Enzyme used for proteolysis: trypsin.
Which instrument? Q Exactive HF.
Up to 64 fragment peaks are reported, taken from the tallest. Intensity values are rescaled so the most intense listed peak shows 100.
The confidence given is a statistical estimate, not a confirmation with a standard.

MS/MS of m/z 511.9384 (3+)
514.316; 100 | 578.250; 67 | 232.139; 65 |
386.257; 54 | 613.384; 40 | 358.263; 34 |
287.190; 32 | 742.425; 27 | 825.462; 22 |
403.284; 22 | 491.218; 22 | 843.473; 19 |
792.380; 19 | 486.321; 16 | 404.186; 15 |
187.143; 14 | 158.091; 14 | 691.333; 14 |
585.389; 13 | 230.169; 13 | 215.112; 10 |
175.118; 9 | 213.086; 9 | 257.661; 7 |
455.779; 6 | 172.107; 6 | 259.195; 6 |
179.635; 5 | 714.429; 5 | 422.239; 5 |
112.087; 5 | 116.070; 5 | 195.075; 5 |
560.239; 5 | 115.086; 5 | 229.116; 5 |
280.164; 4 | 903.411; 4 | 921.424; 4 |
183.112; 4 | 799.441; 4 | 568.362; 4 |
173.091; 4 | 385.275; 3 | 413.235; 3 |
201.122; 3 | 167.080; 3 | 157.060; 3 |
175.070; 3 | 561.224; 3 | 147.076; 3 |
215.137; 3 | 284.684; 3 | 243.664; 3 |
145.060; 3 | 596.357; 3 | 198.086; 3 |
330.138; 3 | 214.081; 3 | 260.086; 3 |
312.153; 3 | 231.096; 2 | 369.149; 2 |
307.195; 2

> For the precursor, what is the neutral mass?
M = (m/z − 1.00728) × 3 = 1532.793 Da.

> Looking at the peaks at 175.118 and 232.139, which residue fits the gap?
Observed 57.021, residue mass 57.021, matched to glycine (G).

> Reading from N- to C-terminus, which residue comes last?
R, that is, arginine.

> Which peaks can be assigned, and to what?
y1 at 175.118, y2 at 232.139, y4 at 404.186, y5 at 491.218, y6 at 578.250, y7 at 691.333, y8 at 792.380, y9 at 921.424, b1 at 287.190, b2 at 386.257, b3 at 514.316, b4 at 613.384, b5 at 742.425, b6 at 843.473, y1-NH3 at 158.091, y2-NH3 at 215.112, y3-NH3 at 330.138, y6-H2O at 560.239, y6-NH3 at 561.224, y9-H2O at 903.411, b4-NH3 at 596.357, b6-H2O at 825.462, a1 at 259.195, a2 at 358.263, a3 at 486.321, a4 at 585.389, a5 at 714.429, internal SG at 145.060, internal SS-CO at 147.076, internal SS-H2O at 157.060, internal SS at 175.070, internal IS-H2O at 183.112, internal TI-CO at 187.143, internal IS at 201.122, internal ET-H2O at 213.086, internal TI at 215.137, internal VE at 229.116, internal ET at 231.096, internal SGD at 260.086, Imm-R-NH3 at 112.087, whole tag at 230.169

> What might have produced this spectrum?
[TMT6plex]-GVQVETISSGDGR
Posterior probability: 99%

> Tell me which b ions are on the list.
b1, b2, b3, b4, b5 and b6.